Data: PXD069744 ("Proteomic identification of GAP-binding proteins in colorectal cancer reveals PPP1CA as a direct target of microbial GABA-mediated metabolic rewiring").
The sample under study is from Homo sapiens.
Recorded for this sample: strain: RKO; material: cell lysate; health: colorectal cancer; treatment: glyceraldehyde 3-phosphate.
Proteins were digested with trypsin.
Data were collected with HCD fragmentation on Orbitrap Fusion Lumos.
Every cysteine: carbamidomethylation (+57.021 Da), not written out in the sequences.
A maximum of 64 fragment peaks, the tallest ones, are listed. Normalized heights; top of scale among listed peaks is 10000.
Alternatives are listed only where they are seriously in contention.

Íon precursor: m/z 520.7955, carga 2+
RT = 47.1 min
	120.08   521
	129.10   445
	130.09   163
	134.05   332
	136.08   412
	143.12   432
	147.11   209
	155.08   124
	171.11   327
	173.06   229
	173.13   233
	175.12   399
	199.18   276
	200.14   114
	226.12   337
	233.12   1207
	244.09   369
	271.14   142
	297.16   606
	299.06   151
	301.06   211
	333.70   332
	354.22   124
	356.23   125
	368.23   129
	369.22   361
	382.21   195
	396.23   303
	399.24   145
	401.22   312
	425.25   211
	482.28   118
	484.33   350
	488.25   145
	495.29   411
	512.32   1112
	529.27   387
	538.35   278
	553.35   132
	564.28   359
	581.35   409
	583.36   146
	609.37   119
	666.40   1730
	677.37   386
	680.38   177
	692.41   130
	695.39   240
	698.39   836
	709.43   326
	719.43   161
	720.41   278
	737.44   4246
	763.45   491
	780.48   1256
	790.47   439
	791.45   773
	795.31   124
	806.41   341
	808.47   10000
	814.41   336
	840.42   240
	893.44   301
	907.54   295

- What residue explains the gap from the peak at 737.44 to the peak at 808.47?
  Difference 71.03, in line with alanine (A) (residue mass 71.04).

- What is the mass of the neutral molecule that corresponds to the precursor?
  1039.576 Da, the result of (m/z minus 1.00728) times 2.

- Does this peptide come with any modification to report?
  No reportable modification.

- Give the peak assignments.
  134.05: y1 | 143.12: internal AV-CO | 155.08: internal PG | 171.11: internal AV | 226.12: internal PGA | 233.12: y2 | 271.14: internal GVN | 297.16: internal PGAA | 333.70: b7^2+ | 369.22: b8^2+ | 382.21: b4-NH3 | 396.23: b9-NH3^2+ | 399.24: b4 | 484.33: a5 | 495.29: b5-NH3 | 512.32: b5 | 529.27: y6 | 666.40: b7 | 719.43: b8-H2O | 720.41: b8-NH3 | 737.44: b8 | 780.48: a9 | 790.47: b9-H2O | 791.45: b9-NH3 | 808.47: b9 | 907.54: b10

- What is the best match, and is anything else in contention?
  KGVNLPGAAVD
Probability correct: 99%
Alternative assignments: none

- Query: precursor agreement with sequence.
  Against the calculated m/z of 520.7904, the error is +9.8 ppm.

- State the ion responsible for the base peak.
  The peak at m/z 808.47 is b9: the first 9 residues (KGVNLPGAA), charge 1+.

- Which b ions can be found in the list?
  b4, b5, b7, b8, b9 and b10.

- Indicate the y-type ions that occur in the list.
  y1, y2 and y6.